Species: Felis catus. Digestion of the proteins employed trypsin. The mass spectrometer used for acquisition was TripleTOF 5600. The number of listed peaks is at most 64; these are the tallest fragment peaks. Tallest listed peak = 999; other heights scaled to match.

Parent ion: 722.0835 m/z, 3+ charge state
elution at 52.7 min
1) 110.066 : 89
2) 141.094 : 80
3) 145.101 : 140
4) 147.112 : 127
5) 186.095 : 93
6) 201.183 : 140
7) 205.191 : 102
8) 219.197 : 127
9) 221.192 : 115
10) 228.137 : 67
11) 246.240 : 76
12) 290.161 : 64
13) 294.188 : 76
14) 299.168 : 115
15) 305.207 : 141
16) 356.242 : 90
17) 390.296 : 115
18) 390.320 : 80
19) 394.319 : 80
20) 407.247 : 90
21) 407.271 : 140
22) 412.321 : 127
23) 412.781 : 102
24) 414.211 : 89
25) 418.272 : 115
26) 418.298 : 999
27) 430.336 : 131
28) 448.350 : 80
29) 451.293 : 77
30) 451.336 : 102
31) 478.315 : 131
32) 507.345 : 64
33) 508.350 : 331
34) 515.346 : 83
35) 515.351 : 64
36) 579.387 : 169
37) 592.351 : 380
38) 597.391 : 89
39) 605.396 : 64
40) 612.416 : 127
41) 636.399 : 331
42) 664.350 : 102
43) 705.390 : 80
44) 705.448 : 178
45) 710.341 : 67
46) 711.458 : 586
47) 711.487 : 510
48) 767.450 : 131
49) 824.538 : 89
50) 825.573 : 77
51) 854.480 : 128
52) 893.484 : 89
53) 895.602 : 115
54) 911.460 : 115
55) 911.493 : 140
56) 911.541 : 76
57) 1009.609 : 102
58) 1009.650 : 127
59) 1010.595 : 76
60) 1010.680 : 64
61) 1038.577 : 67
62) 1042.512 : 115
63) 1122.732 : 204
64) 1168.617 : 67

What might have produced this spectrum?
- (itraq8)-LPPVLANLMGSMGAGK(itraq8) (confidence 99%)

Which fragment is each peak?
390.296: a1; 407.271: internal PPVL; 418.298: b1; 508.350: y2; 515.351: b2; 579.387: y3; 592.351: internal PPVLAN; 612.416: b3; 636.399: y4; 711.458: b4; 767.450: y5; 854.480: y6; 893.484: y7-H2O; 895.602: b6; 911.493: y7; 1009.650: b7; 1042.512: y8; 1122.732: b8

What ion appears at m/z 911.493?
The peak at m/z 911.493 is the ion y7, which here means the last 7 residues (GSMGAGK), charge 1+.

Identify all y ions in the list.
y2, y3, y4, y5, y6, y7 and y8.

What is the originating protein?
Serine/threonine-protein phosphatase 1 regulatory subunit 10 (PPP1R10, A0ABI7ZXY4), residues 614 to 629.